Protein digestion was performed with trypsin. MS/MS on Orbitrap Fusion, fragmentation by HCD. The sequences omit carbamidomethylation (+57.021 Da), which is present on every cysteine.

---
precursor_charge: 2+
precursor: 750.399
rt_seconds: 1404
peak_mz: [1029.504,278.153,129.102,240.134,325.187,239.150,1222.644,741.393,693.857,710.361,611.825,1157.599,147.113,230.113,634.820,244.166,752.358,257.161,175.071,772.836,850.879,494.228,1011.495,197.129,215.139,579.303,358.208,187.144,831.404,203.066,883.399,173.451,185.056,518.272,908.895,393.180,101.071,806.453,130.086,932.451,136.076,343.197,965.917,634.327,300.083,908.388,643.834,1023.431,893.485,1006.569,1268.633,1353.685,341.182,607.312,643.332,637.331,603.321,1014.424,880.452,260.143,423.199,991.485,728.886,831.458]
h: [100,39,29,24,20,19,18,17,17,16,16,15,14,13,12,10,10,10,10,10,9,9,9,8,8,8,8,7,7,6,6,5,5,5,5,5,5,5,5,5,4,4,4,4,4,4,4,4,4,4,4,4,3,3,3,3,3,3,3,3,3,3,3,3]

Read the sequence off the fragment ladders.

The uncharged mass of the precursor at m/z 750.399 (2+) is 1498.783 Da.

The y series goes from the C-terminus, and its starting value is water plus a proton (19.018):
y1 147.113: +128.095 = K
y2 278.153: +131.040 = M
y3 393.180: +115.027 = D
y4 494.228: +101.048 = T
y5 607.312: +113.084 = L/I
y7 831.404: +224.092 = a gap that fits H + S (order open)
y8 932.451: +101.047 = T
y9 1029.504: +97.053 = P
y10 1157.599: +128.095 = K
How far from the last y ion to MH+? 342.19 = a gap that fits R + W (order open)

b series, reading in from the N-terminus, initial value a proton (1.007):
b2 215.139: +214.132 = a gap that fits L/I + T (order open)
b3 343.197: +128.058 = Q
b ion 806.453: +463.256 = residues left unassigned
b ion 893.485: +87.032 = S
b ion 1006.569: +113.084 = L/I
b ion 1222.644: +216.075 = a gap that fits D + T, or E + S (order open)
b ion 1353.685: +131.041 = M
MH+ minus water minus the last b ion: 128.10 = K

b 806.453 plus y 831.404 differs from the neutral mass plus two protons by 137.06 = H

These singly charged ions give only part of the sequence: <gap 214.132>QKPTHSLTDMK. Leu and Ile weigh the same, so both are written L.

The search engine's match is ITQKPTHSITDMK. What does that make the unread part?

214.132 = IT (calculated 214.132)
Total: 1498.781 Da calculated, 1498.783 Da from the precursor.

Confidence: high, 99%
Annotation: Imm-Q = 101.071, y1-18 = 129.102, y1-17 = 130.086, y1 = 147.113, a2 = 187.144, b2-18 = 197.129, b2 = 215.139, internal TQ = 230.113, internal QK = 257.161, y2-18 = 260.143, y2 = 278.153, b3-18 = 325.187, b3 = 343.197, internal TQK = 358.208, y3 = 393.180, internal PTHS = 423.199, y4 = 494.228, y10^2 = 579.303, y5 = 607.312, b11^2 = 611.825, y11-18^2 = 634.327, y11-17^2 = 634.820, internal PTHSIT = 637.331, y11^2 = 643.332, y11^2+i = 643.834, y12^2 = 693.857, parent-18^2 = 741.393, b7 = 806.453, y7 = 831.404, b8 = 893.485, y8 = 932.451, b9 = 1006.569, y9-18 = 1011.495, y9 = 1029.504, y10 = 1157.599, b11 = 1222.644, y11-17 = 1268.633, b12 = 1353.685